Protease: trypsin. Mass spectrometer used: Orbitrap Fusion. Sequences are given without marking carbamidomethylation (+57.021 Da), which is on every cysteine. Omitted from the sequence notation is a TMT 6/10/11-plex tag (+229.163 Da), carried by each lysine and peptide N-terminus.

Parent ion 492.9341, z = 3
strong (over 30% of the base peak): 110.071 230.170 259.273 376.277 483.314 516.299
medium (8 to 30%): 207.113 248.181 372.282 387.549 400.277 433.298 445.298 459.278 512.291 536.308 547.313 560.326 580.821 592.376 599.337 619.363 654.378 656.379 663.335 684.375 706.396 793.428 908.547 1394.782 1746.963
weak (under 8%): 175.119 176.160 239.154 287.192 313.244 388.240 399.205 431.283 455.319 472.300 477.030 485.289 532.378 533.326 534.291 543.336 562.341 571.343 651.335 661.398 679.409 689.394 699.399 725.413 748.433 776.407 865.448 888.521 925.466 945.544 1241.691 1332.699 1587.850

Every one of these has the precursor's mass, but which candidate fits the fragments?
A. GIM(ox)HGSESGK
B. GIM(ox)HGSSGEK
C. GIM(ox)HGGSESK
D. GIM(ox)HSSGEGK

GIM(ox)HSSGEGK, candidate D. The number of matched b and y ions is 7 for A, 7 for B, 6 for C and 10 for D.

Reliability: near certain
Annotated peaks: y_1 (376.28) | y_2 (433.30) | y_3 (562.34) | y_4 (619.36) | y_5 (706.40) | y_6 (793.43) | b_1 (287.19) | b_2 (400.28) | b_3 (547.31) | b_4 (684.38) | y_6-NH3 (776.41) | b_3-CH4SO (483.31) | a_2 (372.28) | a_4 (656.38) | immonium H (110.07) | intact tag (230.17)